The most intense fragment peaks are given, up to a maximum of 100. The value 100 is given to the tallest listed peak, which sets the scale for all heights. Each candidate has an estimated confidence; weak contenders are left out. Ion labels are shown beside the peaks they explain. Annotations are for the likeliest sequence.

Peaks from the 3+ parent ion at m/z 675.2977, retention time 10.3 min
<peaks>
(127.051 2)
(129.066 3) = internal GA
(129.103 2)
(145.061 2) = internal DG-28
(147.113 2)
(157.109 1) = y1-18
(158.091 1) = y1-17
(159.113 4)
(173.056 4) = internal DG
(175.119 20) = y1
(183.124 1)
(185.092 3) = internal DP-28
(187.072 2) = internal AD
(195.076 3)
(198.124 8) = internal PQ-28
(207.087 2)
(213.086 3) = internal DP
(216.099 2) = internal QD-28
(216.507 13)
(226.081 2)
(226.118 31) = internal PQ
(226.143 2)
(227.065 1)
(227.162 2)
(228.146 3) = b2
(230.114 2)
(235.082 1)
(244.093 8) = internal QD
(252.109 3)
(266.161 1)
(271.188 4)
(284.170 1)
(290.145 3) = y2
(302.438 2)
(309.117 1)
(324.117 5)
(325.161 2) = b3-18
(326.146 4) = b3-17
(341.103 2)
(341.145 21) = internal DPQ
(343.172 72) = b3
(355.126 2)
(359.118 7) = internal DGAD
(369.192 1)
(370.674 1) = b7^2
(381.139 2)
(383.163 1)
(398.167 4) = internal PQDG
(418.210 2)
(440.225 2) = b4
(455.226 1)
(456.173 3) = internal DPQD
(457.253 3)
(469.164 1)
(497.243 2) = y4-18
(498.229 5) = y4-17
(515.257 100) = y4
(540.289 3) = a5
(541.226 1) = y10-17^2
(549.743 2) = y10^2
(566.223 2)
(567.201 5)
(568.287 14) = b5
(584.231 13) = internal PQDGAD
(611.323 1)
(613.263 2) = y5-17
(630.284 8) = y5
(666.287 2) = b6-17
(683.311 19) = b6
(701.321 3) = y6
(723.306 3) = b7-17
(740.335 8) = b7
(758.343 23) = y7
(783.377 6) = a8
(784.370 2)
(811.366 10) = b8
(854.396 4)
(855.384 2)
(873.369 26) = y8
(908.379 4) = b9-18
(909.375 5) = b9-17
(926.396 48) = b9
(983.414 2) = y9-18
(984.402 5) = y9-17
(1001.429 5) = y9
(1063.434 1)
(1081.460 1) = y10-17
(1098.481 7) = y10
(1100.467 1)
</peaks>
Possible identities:
- RADPQDGADPQDGADPQDR: 99%
Precursor mass error: +4.2 ppm
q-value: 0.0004
Protein: Germ cell nuclear acidic protein (Gcna, A0A1D9BZF0)
Position in protein: 416-434
Protein's organism: Mus musculus
Precursor neutral mass: 2022.871 Da

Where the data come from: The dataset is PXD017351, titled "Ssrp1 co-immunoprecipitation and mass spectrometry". Material from Mus musculus was analysed. Sample conditions: strain: E14 embryonic stem cells; material: cells; treatment: control: 3HA tag only (empty pCAG-3HA); extract: anti-HA immunoprecipitation. Protease used: trypsin. Note that the data were acquired on Q Exactive with HCD fragmentation.